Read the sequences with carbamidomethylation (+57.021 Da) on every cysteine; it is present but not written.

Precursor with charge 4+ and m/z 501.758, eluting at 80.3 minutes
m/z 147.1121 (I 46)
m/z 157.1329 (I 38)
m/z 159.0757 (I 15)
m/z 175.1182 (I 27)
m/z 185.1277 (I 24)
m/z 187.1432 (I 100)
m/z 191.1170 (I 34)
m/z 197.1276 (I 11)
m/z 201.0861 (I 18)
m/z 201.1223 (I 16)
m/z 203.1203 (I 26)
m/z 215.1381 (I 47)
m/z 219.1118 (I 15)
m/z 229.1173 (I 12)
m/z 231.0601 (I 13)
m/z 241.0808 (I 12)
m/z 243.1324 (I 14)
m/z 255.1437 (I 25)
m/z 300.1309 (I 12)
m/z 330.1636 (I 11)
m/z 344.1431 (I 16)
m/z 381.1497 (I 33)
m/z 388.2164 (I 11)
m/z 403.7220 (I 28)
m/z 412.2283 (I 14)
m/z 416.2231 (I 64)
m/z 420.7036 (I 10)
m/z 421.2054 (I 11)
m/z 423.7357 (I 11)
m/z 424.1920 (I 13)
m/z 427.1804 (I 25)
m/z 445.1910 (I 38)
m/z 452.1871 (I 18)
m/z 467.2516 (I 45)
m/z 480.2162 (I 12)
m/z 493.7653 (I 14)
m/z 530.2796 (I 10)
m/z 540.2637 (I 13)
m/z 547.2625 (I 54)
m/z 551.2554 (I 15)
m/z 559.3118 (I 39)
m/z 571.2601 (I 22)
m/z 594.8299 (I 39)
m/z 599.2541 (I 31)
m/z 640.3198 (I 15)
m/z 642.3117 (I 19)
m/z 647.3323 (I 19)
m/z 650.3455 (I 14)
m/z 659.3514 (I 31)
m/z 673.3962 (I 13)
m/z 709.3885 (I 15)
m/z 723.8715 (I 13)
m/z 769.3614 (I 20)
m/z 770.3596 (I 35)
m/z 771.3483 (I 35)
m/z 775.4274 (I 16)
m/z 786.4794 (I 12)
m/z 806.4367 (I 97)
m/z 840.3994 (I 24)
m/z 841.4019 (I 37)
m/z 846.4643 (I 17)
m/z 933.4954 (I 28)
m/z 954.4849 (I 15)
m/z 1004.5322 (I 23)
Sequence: TIDDLEEALASAKEENKK
ID confidence: 99%
Modified residues: none
Molecular formula: C84H142N22O34
Explained intensity: 39%
Cleavages seen: 13 of 17
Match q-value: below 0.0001
Peak assignments:
m/z 147.1121 (I 46) (y1)
m/z 157.1329 (I 38) (unknown)
m/z 159.0757 (I 15) (unknown)
m/z 175.1182 (I 27) (unknown)
m/z 185.1277 (I 24) (unknown)
m/z 187.1432 (I 100) (a2)
m/z 191.1170 (I 34) (unknown)
m/z 197.1276 (I 11) (b2-H2O)
m/z 201.0861 (I 18) (unknown)
m/z 201.1223 (I 16) (unknown)
m/z 203.1203 (I 26) (unknown)
m/z 215.1381 (I 47) (b2)
m/z 219.1118 (I 15) (unknown)
m/z 229.1173 (I 12) (unknown)
m/z 231.0601 (I 13) (unknown)
m/z 241.0808 (I 12) (unknown)
m/z 243.1324 (I 14) (unknown)
m/z 255.1437 (I 25) (unknown)
m/z 300.1309 (I 12) (unknown)
m/z 330.1636 (I 11) (b3)
m/z 344.1431 (I 16) (IDD internal)
m/z 381.1497 (I 33) (unknown)
m/z 388.2164 (I 11) (y6(2+))
m/z 403.7220 (I 28) (unknown)
m/z 412.2283 (I 14) (unknown)
m/z 416.2231 (I 64) (unknown)
m/z 420.7036 (I 10) (unknown)
m/z 421.2054 (I 11) (unknown)
m/z 423.7357 (I 11) (y7(2+))
m/z 424.1920 (I 13) (unknown)
m/z 427.1804 (I 25) (b4-H2O)
m/z 445.1910 (I 38) (b4)
m/z 452.1871 (I 18) (unknown)
m/z 467.2516 (I 45) (y8(2+))
m/z 480.2162 (I 12) (unknown)
m/z 493.7653 (I 14) (y9-H2O(2+))
m/z 530.2796 (I 10) (unknown)
m/z 540.2637 (I 13) (b5-H2O)
m/z 547.2625 (I 54) (unknown)
m/z 551.2554 (I 15) (unknown)
m/z 559.3118 (I 39) (y10(2+))
m/z 571.2601 (I 22) (unknown)
m/z 594.8299 (I 39) (y11(2+))
m/z 599.2541 (I 31) (unknown)
m/z 640.3198 (I 15) (unknown)
m/z 642.3117 (I 19) (unknown)
m/z 647.3323 (I 19) (y5)
m/z 650.3455 (I 14) (y12-H2O(2+))
m/z 659.3514 (I 31) (y12(2+))
m/z 673.3962 (I 13) (unknown)
m/z 709.3885 (I 15) (unknown)
m/z 723.8715 (I 13) (y13(2+))
m/z 769.3614 (I 20) (unknown)
m/z 770.3596 (I 35) (unknown)
m/z 771.3483 (I 35) (unknown)
m/z 775.4274 (I 16) (y6)
m/z 786.4794 (I 12) (unknown)
m/z 806.4367 (I 97) (unknown)
m/z 840.3994 (I 24) (unknown)
m/z 841.4019 (I 37) (unknown)
m/z 846.4643 (I 17) (y7)
m/z 933.4954 (I 28) (y8)
m/z 954.4849 (I 15) (unknown)
m/z 1004.5322 (I 23) (y9)

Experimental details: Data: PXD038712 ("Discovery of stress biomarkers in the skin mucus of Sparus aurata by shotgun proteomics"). The sample was sourced from Sparus aurata. Conditions of this sample: material: skin mucus; treatment: hypoxia. Peptides were produced with trypsin as the protease. Recorded on Q Exactive.